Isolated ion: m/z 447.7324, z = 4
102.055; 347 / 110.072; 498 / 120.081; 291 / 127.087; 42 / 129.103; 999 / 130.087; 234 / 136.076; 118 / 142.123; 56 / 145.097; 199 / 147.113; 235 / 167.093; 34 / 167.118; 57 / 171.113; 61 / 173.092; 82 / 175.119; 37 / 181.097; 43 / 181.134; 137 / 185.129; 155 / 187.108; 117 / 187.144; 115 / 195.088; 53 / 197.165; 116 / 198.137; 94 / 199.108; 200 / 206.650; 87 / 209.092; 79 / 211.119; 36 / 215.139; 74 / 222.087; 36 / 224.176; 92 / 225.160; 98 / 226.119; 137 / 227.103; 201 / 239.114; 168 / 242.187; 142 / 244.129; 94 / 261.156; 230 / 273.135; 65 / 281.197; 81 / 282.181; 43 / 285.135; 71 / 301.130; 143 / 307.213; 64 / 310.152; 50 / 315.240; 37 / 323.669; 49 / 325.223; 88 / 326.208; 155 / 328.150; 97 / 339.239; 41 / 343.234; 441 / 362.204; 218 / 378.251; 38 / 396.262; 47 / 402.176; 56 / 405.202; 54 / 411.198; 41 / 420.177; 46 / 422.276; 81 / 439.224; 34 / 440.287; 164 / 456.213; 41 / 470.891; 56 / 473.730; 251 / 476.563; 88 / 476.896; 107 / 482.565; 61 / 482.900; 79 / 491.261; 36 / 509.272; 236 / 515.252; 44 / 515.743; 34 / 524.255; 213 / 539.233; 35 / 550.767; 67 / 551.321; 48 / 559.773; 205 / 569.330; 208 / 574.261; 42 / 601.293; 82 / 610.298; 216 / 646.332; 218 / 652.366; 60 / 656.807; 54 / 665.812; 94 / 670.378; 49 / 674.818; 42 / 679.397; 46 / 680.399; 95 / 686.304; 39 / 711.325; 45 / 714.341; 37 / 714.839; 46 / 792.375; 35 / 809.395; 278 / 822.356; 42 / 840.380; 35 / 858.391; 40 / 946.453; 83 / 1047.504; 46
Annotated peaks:
immonium E 102.06
immonium H 110.07
immonium F 120.08
y1-H2O 129.10
y1-NH3 130.09
immonium Y 136.08
y1 147.11
internal TP-CO 171.11
y3-NH3^2 173.09
internal TP-H2O 181.10
internal LT-CO 187.14
internal TP 199.11
internal PE-H2O 209.09
internal TH-CO 211.12
internal LT 215.14
b2-H2O 224.18
b2-NH3 225.16
internal PE 227.10
internal TH 239.11
b2 242.19
y2-NH3 244.13
y2 261.16
internal HY-CO 273.14
internal HF 285.14
internal HY 301.13
internal ATH 310.15
a3 315.24
y5^2 323.67
b3-H2O 325.22
b3-NH3 326.21
internal TPE 328.15
b3 343.23
y3 362.20
internal THY 402.18
y6^2 405.20
internal TATH 411.20
b4-H2O 422.28
b4 440.29
y7^2 473.73
y12^3 482.57
y12^3+i 482.90
y4-H2O 491.26
y4 509.27
y8-H2O^2 515.25
y8-NH3^2 515.74
y8^2 524.26
internal THYH 539.23
y9-H2O^2 550.77
b5-H2O 551.32
y9^2 559.77
b5 569.33
y10-H2O^2 601.29
y10^2 610.30
y5 646.33
b6-H2O 652.37
y11-H2O^2 665.81
b6 670.38
y11^2 674.82
y12-H2O^2 714.34
y12-H2O^2+i 714.84
y6-NH3 792.38
y6 809.40
y7 946.45
y8 1047.50
What it could be:
* KLTPETATHYHFTNK [confident]
PTMs: none
Theoretical neutral mass: 1786.9002 Da
Error: +0.1 ppm
Share of listed intensity explained: 78%
Measured neutral mass: 1786.900 Da

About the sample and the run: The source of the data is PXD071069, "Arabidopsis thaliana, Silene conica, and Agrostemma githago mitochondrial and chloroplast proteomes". Conditions of this sample: organism: Arabidopsis thaliana; strain: Col-0; material: purified chloroplasts from rosette leaves; time: about 9 weeks after sowing; medium: potting mix, short day (10 h light); extract: PreOmics iST lysis, S-trap tryptic digest. Proteolysis: trypsin. Acquisition: HCD on Q Exactive HF.